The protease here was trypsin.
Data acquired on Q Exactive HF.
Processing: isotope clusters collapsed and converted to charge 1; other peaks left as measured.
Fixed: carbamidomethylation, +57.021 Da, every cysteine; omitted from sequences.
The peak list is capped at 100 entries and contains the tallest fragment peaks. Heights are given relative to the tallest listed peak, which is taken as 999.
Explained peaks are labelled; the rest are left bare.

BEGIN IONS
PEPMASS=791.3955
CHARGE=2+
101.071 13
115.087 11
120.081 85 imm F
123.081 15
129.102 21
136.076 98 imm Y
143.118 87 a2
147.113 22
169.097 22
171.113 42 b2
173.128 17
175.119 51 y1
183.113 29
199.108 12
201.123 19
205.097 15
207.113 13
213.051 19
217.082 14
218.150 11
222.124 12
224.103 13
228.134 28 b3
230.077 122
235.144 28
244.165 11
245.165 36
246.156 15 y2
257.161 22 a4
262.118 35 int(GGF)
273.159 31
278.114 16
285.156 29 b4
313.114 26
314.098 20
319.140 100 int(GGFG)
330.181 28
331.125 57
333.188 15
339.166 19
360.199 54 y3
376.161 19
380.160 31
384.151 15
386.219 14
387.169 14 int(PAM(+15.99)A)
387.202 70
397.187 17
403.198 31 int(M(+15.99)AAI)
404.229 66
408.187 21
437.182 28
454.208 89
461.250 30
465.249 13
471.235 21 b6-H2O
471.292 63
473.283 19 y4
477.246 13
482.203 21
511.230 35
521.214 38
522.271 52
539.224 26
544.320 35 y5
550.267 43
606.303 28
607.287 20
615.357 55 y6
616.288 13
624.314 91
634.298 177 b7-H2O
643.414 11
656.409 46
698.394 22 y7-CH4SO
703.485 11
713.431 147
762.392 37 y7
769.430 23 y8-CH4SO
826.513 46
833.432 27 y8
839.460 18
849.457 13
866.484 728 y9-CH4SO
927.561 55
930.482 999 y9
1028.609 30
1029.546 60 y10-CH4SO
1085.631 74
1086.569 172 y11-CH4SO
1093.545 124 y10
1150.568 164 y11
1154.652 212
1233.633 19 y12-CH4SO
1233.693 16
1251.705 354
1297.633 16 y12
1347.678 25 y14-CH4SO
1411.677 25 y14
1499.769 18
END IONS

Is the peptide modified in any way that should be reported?
Yes. To be listed: oxidation on M10.

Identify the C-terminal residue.
R = arginine.

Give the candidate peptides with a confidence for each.
GIGGFGYPAM(+15.99)AAINAR
Chance of being right: 99%

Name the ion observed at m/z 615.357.
m/z: 615.357 | Ion: y6 | Description: the last 6 residues (AAINAR), charge 1+

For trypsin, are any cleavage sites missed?
None present.

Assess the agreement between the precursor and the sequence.
Since the calculated m/z is 791.3958, the error works out to -0.3 ppm.